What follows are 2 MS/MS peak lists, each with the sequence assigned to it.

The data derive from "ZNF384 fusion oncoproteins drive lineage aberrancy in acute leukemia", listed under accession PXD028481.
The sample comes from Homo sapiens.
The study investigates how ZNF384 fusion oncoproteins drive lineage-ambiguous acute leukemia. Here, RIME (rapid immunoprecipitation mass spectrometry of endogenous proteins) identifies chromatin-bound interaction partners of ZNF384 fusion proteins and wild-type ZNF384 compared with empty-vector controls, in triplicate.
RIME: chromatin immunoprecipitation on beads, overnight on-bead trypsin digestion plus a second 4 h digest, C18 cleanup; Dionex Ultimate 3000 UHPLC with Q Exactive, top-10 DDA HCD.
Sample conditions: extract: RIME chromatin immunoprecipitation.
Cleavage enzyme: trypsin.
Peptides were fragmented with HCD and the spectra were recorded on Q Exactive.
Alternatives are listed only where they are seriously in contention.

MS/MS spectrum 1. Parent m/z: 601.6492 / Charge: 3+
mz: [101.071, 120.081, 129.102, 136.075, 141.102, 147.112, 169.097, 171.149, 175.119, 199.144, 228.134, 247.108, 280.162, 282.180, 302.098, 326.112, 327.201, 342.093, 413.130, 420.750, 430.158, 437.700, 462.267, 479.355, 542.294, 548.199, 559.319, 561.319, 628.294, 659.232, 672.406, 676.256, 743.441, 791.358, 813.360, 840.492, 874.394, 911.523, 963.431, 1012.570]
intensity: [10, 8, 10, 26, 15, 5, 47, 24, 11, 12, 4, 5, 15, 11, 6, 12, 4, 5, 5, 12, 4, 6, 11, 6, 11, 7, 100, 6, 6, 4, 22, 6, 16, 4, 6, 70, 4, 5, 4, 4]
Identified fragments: imm. Q = 101.07, imm. Y = 136.08, internal-AP-CO = 141.10, internal-AP = 169.10, a2+ = 171.15, y1+ = 175.12, b2+ = 199.14, internal-VQ = 228.13, y5++ = 280.16, internal-PAL = 282.18, internal-N(+0.98)DA = 302.10, b3+ = 327.20, y8++ = 420.75, internal-QN(+0.98)DA = 430.16, y4+ = 462.27, y5-NH3+ = 542.29, y5+ = 559.32, b6+ = 628.29, y6+ = 672.41, y7+ = 743.44, b7+ = 791.36, y8+ = 840.49, b8-H2O+ = 874.39, y9+ = 911.52, b9+ = 963.43, y10+ = 1012.57
Top hit: VVQN(+0.98)DAYTAPALPSSIR - 90%
Modified residues: deamidation on N4
Chemical formula: C79H127N21O27
Explained intensity: 83%
From protein: Polymerase delta-interacting protein 3 (POLDIP3, Q9BY77)
Position in protein: 230-246
Taxon: Homo sapiens
Stretches of unproven order: N4-A6, S14-I16

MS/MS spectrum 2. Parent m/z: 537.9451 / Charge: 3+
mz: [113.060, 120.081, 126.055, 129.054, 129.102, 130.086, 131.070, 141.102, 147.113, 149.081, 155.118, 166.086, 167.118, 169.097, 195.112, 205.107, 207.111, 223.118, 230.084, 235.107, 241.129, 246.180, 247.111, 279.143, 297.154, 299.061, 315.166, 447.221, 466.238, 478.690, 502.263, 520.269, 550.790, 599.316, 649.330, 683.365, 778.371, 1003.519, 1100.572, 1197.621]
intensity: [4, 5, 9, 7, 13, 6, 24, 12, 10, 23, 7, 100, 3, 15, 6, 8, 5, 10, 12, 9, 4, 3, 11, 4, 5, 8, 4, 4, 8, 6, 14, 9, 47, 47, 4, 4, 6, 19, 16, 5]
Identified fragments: y1-H2O+ = 129.10, y1-NH3+ = 130.09, y1+ = 147.11, y2+ = 246.18, b2+ = 247.11, y3-NH3+ = 447.22, y8++ = 502.26, y9++ = 550.79, y10++ = 599.32, y5+ = 649.33, y12++ = 683.37, y6+ = 778.37, y8+ = 1003.52, y9+ = 1100.57, y10+ = 1197.62
Top hit: VM(+15.99)PAPPPKENAW(+31.99)VK - 90%
Modified residues: oxidation on M2 and dioxidation on W12
Chemical formula: C73H114N18O21S
Explained intensity: 41%
From protein: Eukaryotic translation initiation factor 4B (EIF4B, P23588)
Position in protein: 473-486
Taxon: Homo sapiens
Stretches of unproven order: V1-M2, P3-A4, P7-K8, N10-W12